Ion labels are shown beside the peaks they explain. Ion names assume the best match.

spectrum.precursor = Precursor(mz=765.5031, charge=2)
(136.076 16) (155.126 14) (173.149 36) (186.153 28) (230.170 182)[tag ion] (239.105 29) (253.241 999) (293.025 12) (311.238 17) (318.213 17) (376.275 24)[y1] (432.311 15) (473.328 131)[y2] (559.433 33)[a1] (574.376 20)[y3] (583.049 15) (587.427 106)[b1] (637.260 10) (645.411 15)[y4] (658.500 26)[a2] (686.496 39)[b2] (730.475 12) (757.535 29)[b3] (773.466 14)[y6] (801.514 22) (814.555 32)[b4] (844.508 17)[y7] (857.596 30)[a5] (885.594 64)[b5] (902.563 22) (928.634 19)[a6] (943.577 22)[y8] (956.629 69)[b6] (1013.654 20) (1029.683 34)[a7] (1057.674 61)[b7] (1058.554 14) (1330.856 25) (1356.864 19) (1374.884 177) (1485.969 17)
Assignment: (tmt)-K(tmt)VAGAATPK(tmt)
Probability correct: 0.99
Also possible: -
Chemical formula: C61[13C]12H127N14[15N]3O17 | Precursor mass error: +0.5 ppm | Matched intensity: 39% | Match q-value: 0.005 | Organism: Homo sapiens | Residues the ladder does not order: none

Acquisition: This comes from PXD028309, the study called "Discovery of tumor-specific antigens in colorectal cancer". organism=Homo sapiens. The sample: material: colon tissue (tumor and matched normal adjacent tissue); clinical group: colorectal cancer patient; extract: MHC class I immunoprecipitation (W6/32); tmt channels: normal adjacent tissue (126) and tumor (127N). enzyme=trypsin. The data come from Orbitrap Exploris 480.